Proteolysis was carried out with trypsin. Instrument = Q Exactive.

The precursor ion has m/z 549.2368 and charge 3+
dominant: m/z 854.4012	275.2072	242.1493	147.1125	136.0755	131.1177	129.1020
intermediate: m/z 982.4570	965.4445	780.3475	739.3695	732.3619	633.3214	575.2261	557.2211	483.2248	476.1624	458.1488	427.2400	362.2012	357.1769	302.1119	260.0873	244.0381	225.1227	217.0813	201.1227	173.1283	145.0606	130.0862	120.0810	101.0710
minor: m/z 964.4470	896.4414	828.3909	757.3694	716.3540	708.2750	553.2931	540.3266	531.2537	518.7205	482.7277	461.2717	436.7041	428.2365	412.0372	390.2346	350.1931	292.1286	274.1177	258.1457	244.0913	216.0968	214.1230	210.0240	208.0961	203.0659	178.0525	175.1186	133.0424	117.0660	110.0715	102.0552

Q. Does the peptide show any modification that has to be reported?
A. Yes, this peptide carries oxidation on M9.

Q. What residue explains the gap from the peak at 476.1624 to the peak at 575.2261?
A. The peaks are 99.0637 apart, matching valine (V) with residue mass 99.0684.

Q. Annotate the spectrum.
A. 136.0755 is imm Y, 129.1020 is y_1-18, 147.1125 is y_1, 145.0606 is b_2, 633.3214 is y_6, 101.0710 is imm Q, 780.3475 is y_7, 130.0862 is y_1-17, 575.2261 is b_6, 557.2211 is b_6-18, 458.1488 is b_5-18, 362.2012 is y_3, 260.0873 is b_3, 476.1624 is b_5, 461.2717 is y_4, 117.0660 is a_2, 716.3540 is y_7-64, 102.0552 is imm E, 258.1457 is y_2-17

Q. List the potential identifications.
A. {"SGDSEVYQM(+15.99)GDVSQK": 0.99}

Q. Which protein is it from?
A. Single-stranded DNA-binding protein, mitochondrial (Ssbp1, Q9CYR0, Mus musculus), residues 67 to 81.